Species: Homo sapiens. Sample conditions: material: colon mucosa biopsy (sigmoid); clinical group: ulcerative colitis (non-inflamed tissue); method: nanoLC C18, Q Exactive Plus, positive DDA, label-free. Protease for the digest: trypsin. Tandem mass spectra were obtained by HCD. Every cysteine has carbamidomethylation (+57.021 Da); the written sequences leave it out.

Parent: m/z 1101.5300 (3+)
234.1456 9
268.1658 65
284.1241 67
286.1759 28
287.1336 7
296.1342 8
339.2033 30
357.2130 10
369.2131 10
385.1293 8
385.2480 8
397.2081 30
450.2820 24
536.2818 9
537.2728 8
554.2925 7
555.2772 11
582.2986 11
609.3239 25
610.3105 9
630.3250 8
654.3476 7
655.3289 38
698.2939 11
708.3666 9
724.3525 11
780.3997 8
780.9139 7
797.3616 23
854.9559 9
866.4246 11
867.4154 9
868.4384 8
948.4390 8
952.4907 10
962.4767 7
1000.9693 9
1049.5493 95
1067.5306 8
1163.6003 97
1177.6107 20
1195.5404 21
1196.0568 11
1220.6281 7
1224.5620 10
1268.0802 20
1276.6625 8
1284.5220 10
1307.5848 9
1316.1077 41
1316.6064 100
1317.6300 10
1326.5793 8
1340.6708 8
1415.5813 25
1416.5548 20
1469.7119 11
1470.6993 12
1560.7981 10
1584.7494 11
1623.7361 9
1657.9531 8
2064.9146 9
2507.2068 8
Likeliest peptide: VSVVANTPSGPVEAFDFDEYQPEMLEKFR selected as M+1
Reliability: fair
Runners-up: VSVVAN[Deamidated]TPSGPVEAFDFDEYQPEMLEKFR, speculative
Source protein: Collagen alpha-3(VI) chain (COL6A3, P12111)
Protein positions: 1887-1915
Protein's organism: Homo sapiens
Fragment ions (best match): y22^2 iso1 = 1316.6064, y8 = 1049.5493, b3-18 = 268.1658, y22^2 = 1316.1077, internal-PVEA = 397.2081, b3 = 286.1759, y3 = 450.2820, y19^2 = 1195.5404, y9 = 1177.6107, y11 = 1469.7119, y12 = 1584.7494, internal-SVVA = 357.2130, y7 = 952.4907, y22-17^2 = 1307.5848, y16 = 2064.9146, y10 = 1340.6708, b4 = 385.2480, internal-ANT = 287.1336, b13-17 = 1220.6281, b7-17 = 654.3476